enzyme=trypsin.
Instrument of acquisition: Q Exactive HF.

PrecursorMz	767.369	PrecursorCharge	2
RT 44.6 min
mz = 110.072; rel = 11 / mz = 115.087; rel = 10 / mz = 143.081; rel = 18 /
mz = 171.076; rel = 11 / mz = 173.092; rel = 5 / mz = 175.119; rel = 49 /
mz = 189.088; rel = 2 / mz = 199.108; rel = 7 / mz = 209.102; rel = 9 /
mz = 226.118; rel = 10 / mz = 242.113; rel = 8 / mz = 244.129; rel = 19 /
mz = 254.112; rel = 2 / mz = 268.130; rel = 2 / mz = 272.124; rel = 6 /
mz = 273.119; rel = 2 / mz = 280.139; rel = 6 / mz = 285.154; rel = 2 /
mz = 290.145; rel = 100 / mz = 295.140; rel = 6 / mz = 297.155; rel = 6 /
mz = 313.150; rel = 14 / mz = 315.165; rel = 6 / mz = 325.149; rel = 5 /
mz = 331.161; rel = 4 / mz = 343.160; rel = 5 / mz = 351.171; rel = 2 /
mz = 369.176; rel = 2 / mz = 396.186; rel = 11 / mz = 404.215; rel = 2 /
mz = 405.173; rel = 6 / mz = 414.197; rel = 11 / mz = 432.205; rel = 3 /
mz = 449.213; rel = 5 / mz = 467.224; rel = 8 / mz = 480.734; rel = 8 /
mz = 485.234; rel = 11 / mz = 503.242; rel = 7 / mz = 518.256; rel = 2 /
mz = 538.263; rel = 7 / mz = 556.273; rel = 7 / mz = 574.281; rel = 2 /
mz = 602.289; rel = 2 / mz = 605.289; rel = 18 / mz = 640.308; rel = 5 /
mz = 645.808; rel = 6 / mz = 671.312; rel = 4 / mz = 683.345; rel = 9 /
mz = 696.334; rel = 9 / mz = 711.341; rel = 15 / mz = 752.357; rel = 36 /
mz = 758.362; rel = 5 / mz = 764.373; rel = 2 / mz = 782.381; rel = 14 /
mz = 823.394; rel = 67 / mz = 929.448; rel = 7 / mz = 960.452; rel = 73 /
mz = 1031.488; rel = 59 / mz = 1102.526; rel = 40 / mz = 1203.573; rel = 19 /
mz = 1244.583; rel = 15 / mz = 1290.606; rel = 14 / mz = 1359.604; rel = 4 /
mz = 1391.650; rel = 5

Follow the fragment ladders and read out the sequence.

A precursor at m/z 767.369 with charge 2+ means a neutral mass of 1532.723 Da.

Take water plus a proton (19.018) as the start and read the y series from the C-terminus:
y1 175.119: +156.101 = R
y2 290.145: +115.026 = D
y3 405.173: +115.028 = D
y4 518.256: +113.083 = L/I
y5 605.289: +87.033 = S
y6 752.357: +147.068 = F
y7 823.394: +71.037 = A
y8 960.452: +137.058 = H
y9 1031.488: +71.036 = A
y10 1102.526: +71.038 = A
y11 1203.573: +101.047 = T
y12 1290.606: +87.033 = S
y13 1391.650: +101.044 = T
How far from the last y ion to MH+? 142.08 = a gap consistent with A + A

The b ions, taken from the N-terminus, build up from a proton (1.007):
b2 143.081: +142.074 = a gap consistent with A + A
b3 244.129: +101.048 = T
b4 331.161: +87.032 = S
b5 432.205: +101.044 = T
b6 503.242: +71.037 = A
b7 574.281: +71.039 = A
b8 711.341: +137.060 = H
b9 782.381: +71.040 = A
b10 929.448: +147.067 = F
b ion 1244.583: +315.135 = a gap, perhaps E + W
End of the b ladder to MH+ - H2O: 271.14 = a gap, perhaps D + R

Combined: <gap 142.074>TSTAAHAFSLDDR. These steps give only the mass of each gap. Leu and Ile weigh the same, so both are written L.

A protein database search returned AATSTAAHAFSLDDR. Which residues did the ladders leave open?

142.074 = AA (calculated 142.074)
The peptide's calculated mass is 1532.722 Da.

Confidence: 0.99
Identified fragments:
| m/z | ion |
|---|---|
| 175.119 | y1 |
| 290.145 | y2 |
| 405.173 | y3 |
| 518.256 | y4 |
| 605.289 | y5 |
| 752.357 | y6 |
| 823.394 | y7 |
| 960.452 | y8 |
| 480.734 | y8^2 |
| 1031.488 | y9 |
| 1102.526 | y10 |
| 1203.573 | y11 |
| 602.289 | y11^2 |
| 1290.606 | y12 |
| 645.808 | y12^2 |
| 1391.650 | y13 |
| 696.334 | y13^2 |
| 143.081 | b2 |
| 244.129 | b3 |
| 331.161 | b4 |
| 432.205 | b5 |
| 503.242 | b6 |
| 574.281 | b7 |
| 711.341 | b8 |
| 782.381 | b9 |
| 929.448 | b10 |
| 1244.583 | b13 |
| 273.119 | y2-NH3 |
| 226.118 | b3-H2O |
| 313.150 | b4-H2O |
| 414.197 | b5-H2O |
| 485.234 | b6-H2O |
| 556.273 | b7-H2O |
| 764.373 | b9-H2O |
| 671.312 | b14-H2O^2 |
| 115.087 | a2 |
| 404.215 | a5 |
| 683.345 | a8 |
| 758.362 | precursor-H2O^2 |
| 171.076 | internal TS-H2O |
| 173.092 | internal AT |
| 189.088 | internal TS |
| 209.102 | internal AH |
| 280.139 | internal AAH |
| 110.072 | imm. H |